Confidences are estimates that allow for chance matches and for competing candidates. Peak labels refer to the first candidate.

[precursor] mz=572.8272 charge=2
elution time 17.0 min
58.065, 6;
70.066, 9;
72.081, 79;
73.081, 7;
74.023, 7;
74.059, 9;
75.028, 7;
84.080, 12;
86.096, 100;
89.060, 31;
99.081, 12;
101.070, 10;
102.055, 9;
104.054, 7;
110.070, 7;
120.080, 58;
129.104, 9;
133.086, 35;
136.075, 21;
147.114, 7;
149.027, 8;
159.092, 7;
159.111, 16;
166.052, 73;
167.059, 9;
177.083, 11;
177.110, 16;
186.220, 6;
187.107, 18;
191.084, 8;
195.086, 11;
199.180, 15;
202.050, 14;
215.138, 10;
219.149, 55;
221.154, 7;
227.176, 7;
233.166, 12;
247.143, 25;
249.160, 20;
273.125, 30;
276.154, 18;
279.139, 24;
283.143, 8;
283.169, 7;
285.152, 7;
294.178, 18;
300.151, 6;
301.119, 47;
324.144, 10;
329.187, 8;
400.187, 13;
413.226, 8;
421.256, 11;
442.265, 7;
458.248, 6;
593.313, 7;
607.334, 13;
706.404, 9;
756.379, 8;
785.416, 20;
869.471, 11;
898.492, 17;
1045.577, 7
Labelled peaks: 147.114 (y1), 294.178 (y2), 785.416 (y6), 898.492 (y7), 1045.577 (y8), 247.143 (b2), 219.149 (a2), 442.265 (internal INTI), 72.081 (immonium V), 74.059 (immonium T), 84.080 (immonium K-NH3), 86.096 (immonium L/I), 120.080 (immonium F), 136.075 (immonium Y)
Putative peptide: VFINTIYFK
Assignment confidence: 0.50
Not ruled out: anything else (confidence 0.50)
Neutral mass: 1143.640 Da

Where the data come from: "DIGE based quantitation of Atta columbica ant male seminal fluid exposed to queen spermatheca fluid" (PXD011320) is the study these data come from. The study asks which protein-level interactions mediate sperm competition and sperm preservation in the leaf-cutting ant Atta colombica. Pooled male seminal fluid was either kept un-inseminated or artificially inseminated into virgin queens and recovered from the spermatheca after 30 min or 12 h (4 biological replicates each), and compared by 2D DIGE. Differentially abundant gel spots were excised and identified by LC-MS/MS. Acetone-precipitated proteins separated by Cy-dye 2D DIGE; differential spots excised from silver-stained gels, in-gel trypsin digested, analysed on an Agilent 6550 Q-TOF with HPLC-Chip C18, 20 min gradient. The enzyme used for digestion was trypsin. Data were collected on 6550 iFunnel Q-TOF LC/MS.